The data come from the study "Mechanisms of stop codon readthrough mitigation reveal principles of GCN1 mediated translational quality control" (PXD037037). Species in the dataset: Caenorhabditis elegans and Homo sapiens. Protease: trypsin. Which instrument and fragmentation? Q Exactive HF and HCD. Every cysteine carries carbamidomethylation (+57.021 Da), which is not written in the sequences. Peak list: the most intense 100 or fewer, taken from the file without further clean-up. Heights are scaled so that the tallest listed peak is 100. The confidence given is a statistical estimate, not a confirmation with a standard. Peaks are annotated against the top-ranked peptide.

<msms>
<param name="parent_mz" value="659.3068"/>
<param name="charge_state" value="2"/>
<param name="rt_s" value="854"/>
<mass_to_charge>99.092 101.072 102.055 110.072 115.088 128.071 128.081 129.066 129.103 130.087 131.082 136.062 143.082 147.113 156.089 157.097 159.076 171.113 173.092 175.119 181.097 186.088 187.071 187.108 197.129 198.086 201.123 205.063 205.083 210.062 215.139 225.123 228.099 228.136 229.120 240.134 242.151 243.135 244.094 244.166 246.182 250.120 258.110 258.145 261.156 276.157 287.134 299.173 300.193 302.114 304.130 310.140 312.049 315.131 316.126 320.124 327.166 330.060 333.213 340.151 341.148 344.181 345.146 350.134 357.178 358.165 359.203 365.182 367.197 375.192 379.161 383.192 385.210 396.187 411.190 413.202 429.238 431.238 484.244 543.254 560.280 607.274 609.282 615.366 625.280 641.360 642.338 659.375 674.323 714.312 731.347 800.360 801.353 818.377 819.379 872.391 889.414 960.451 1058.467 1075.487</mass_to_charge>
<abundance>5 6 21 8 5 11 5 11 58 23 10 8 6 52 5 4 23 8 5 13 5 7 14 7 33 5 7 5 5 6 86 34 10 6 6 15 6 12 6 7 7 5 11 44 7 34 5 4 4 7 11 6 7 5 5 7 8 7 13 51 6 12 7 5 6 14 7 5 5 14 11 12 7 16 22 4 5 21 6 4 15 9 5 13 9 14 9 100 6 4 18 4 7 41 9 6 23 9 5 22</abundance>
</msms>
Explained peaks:
y1 +K: 147.113
y2 +N: 261.156
y5 +GQN: 560.280
y6 +N: 674.323
y7 +G: 731.347
y8 +S: 818.377
y9 +A: 889.414
y10 +A: 960.451
y11 +D: 1075.487
b2 +EI: 243.135
b3 +D: 358.165
y1-H2O: 129.103
y1-NH3: 130.087
y5-NH3: 543.254
y7-NH3: 714.312
y8-H2O: 800.360
y8-NH3: 801.353
y9-NH3: 872.391
b2-H2O: 225.123
b3-H2O: 340.151
b4-H2O: 411.190
a1: 102.055
a2: 215.139
internal AA-CO: 115.088
internal AS-CO: 131.082
internal AA: 143.082
internal AS: 159.076
internal GQ: 186.088
internal DA: 187.071
internal ID-CO: 201.123
internal ID: 229.120
internal DAA: 258.110
internal AASG: 287.134
internal SGNG: 316.126
Q immonium: 101.072
y8 isotope: 819.379
Candidate: EIDAASGNGQNNK [99%]
Modifications: none
Molecular formula: C51H84N18O23
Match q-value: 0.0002
Protein's organism: Caenorhabditis elegans